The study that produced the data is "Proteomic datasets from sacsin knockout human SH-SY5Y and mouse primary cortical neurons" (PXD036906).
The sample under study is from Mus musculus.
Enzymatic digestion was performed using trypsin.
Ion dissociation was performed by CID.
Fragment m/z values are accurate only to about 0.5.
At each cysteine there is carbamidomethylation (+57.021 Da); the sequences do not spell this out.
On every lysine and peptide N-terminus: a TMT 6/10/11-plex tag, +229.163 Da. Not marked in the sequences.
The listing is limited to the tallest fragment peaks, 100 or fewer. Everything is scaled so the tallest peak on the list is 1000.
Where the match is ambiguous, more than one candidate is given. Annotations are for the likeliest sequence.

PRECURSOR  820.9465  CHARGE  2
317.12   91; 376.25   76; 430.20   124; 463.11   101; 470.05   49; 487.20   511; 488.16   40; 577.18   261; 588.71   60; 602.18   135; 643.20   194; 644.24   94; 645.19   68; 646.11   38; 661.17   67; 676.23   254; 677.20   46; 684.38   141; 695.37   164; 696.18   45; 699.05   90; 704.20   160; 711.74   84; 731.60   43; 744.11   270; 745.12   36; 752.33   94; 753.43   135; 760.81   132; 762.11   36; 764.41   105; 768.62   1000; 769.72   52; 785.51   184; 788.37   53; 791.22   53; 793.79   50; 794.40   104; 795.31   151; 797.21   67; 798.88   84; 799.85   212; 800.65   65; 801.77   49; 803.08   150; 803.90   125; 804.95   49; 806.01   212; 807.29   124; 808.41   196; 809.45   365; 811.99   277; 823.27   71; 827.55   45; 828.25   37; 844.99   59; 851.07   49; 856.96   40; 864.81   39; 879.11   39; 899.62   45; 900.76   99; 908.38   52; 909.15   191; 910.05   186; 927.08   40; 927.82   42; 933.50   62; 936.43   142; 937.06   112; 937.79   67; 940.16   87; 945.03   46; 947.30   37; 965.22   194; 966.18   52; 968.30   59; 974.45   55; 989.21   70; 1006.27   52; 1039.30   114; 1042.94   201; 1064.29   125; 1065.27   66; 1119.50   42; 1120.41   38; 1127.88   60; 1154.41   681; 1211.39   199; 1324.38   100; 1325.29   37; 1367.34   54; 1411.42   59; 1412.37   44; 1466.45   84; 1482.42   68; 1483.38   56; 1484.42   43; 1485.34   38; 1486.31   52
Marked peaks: y4 (487.20), y5 (602.18), y8 (965.22), y9 (1064.29), y10 (1211.39), y11 (1324.38), b1 (317.12), b2 (430.20), b3 (577.18), b4 (676.23), b5 (823.27), b7 (1039.30), b8 (1154.41), y4-NH3 (470.05), y8-H2O (947.30), a5 (795.31), parent-H2O^2+ (811.99), y4 isotope (488.16), b4 isotope (677.20), y8 isotope (966.18), y9 isotope (1065.27), y11 isotope (1325.29)
Rank 1: SLFVFSEDNVVR, probability 99%
Modified residues: only the fixed ones
Elemental formula: C72[13C]4H118N17[15N]O22
Monoisotopic mass: 1639.8773 Da
Precursor mass error: +0.7 ppm
Bonds covered: 7 of 11
From protein: Voltage-dependent N-type calcium channel subunit alpha-1B (Cacna1b, O55017)
Location: 74-85
Species: Mus musculus
Order taken from the database: S6-E7, N9-R12